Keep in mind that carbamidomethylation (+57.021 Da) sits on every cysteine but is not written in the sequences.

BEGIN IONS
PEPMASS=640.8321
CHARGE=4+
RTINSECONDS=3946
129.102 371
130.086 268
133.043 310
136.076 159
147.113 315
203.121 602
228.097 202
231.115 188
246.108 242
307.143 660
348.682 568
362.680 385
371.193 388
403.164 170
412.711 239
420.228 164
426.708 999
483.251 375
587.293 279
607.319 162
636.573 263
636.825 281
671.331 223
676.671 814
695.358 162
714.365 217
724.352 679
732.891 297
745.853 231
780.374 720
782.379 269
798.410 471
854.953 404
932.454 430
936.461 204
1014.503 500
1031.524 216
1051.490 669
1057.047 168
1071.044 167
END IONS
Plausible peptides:
- AD(-18.01)RVYHQLMGHRPQLENLLCK, probability 0.35
Observed mass: 2559.299 Da
Ion assignments:
ion	m/z
y1-18	129.102
y1-17	130.086
C(cam) immonium	133.043
Y immonium	136.076
y1	147.113
y2	307.143
b6^2	362.680
internal QLE	371.193
y3	420.228
b7^2	426.708
b8^2	483.251
b5	587.293
p-17^4	636.573
p-17^4+i	636.825
b17^3	676.671
b18^3	714.365
b6	724.352
y12^2	732.891
y13^2	798.410
y14^2	854.953
b17^2	1014.503
b18^2	1071.044

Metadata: The protease used was trypsin. MS instrument: Orbitrap Exploris 480 | fragmentation: HCD.